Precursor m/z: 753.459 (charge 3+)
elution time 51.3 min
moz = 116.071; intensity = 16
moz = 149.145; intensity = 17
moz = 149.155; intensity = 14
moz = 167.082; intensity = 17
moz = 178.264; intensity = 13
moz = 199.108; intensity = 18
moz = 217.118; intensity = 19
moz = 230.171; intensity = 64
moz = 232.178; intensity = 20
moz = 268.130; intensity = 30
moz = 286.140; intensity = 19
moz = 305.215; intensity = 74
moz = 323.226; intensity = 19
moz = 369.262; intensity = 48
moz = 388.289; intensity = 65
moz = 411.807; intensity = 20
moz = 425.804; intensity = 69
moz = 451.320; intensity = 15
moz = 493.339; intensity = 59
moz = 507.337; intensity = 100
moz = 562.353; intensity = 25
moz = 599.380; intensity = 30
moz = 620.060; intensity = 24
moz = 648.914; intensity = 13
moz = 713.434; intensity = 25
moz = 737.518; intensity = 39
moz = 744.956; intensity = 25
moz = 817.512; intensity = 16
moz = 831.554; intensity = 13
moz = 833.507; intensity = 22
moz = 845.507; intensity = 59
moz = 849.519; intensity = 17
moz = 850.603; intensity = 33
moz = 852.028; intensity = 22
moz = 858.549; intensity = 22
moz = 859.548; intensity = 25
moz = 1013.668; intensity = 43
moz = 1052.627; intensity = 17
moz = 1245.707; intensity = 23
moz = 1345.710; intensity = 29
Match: [TMTpro]-K[TMTpro]LYPSVEK[TMTpro]PSTP
Est. probability: 99%
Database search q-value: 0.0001; Species: Mus musculus; Residues the ladder does not order: P4-S5, K8-S10
Annotated peaks:
y1	116.071
y2-H2O	199.108
y2	217.118
y3-H2O	286.140
whole tag	305.215
b1++	369.262
b2++	425.804
b3++	507.337
int EK[TMTpro]	562.353
b5++	599.380
b6++	648.914
b7++	713.434
b1	737.518
y5	833.507
int PSVEK[TMTpro]	845.507
b2	850.603
b3	1013.668
y9	1245.707

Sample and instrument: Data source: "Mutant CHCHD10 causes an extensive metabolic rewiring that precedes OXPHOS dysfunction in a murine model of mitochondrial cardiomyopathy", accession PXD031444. The biological source of the sample is Mus musculus. Conditions of this sample: material: heart. Cleavage enzyme: trypsin. Note that the data were acquired on Orbitrap Fusion Lumos with HCD fragmentation.